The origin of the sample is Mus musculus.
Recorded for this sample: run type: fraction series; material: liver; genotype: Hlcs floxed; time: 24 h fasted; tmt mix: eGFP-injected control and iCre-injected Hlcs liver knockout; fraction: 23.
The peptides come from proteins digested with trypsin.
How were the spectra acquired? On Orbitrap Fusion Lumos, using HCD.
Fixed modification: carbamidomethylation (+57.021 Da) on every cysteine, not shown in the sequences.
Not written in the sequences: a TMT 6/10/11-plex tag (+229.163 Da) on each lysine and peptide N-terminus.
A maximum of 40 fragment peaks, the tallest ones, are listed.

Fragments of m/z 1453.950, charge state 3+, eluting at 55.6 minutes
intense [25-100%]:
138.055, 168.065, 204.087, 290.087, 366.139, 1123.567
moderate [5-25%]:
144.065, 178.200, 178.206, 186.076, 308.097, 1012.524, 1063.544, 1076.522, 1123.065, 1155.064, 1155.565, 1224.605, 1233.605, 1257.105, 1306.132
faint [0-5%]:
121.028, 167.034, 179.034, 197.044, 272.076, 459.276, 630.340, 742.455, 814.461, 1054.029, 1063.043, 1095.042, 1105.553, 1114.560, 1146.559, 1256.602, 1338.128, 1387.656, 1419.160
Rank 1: GTAGNALM[Oxidation]DGASQLVGEN[Glycan:HexNAc4Hex7NeuGc1]R
Reliability: fairly confident
PTMs: oxidation on M8 and an N-glycan of composition HexNAc4Hex7NeuGc1 on N18; Formula: C167[13C]4H284N31[15N]O96S; Calculated mass: 4358.8150 Da; Matched intensity: 74%; Bonds covered: 4 of 18; From protein: Fibrinogen beta chain (Fgb, Q8K0E8); Location: 367-385; Organism: Mus musculus; Neutral mass: 4358.828 Da
Peak identities: [(138.055, "HexNAc fragment oxonium"), (144.065, "HexNAc fragment oxonium"), (168.065, "HexNAc-2H2O oxonium"), (186.076, "HexNAc-H2O oxonium"), (204.087, "HexNAc oxonium"), (290.087, "NeuGc-H2O oxonium"), (308.097, "NeuGc oxonium"), (366.139, "HexHexNAc oxonium"), (459.276, "b3"), (630.340, "b5"), (814.461, "b7"), (1012.524, "y10-H2O"), (1076.522, "b9"), (1155.064, "Y1++"), (1155.565, "Y1++ isotope"), (1256.602, "Y2++"), (1257.105, "Y2++ isotope"), (1387.656, "y13-H2O")]